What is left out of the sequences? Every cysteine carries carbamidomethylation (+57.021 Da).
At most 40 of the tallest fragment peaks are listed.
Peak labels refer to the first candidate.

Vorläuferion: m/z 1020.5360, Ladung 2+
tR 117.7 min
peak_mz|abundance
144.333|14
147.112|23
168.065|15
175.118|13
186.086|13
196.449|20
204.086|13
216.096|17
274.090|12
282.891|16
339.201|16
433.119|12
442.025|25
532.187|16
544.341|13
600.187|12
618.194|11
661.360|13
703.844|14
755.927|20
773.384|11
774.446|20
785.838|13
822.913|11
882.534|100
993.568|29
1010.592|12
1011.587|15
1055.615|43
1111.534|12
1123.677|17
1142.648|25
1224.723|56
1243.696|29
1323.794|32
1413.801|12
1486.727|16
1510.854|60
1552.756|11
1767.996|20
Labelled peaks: y1 +K (147.11); y5 (544.34); y8 +PQI (882.53); y9 +Q (1010.59); y10 +L (1123.68); y11 +T (1224.72); y12 +V (1323.79); b2 +GQ (186.09); b6 (618.19); y9-NH3 (993.57); b6-H2O (600.19); int. LQP (339.20); int. SDDD (433.12); y9+i (1011.59)
Match: GQSDDDVVTLQPQINALVK
Probability: 99%
Error: +1.9 ppm; Matched intensity: 42%; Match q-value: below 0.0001; From protein: Rho GTPase activating protein 4a (ARHGAP4, A0A671XW80); Measured neutral mass: 2039.057 Da

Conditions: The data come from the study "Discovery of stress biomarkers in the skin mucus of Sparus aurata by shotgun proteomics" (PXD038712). Sample organism: Sparus aurata. Recorded for this sample: material: skin mucus; treatment: hypoxia. enzyme=trypsin. Acquired on Q Exactive.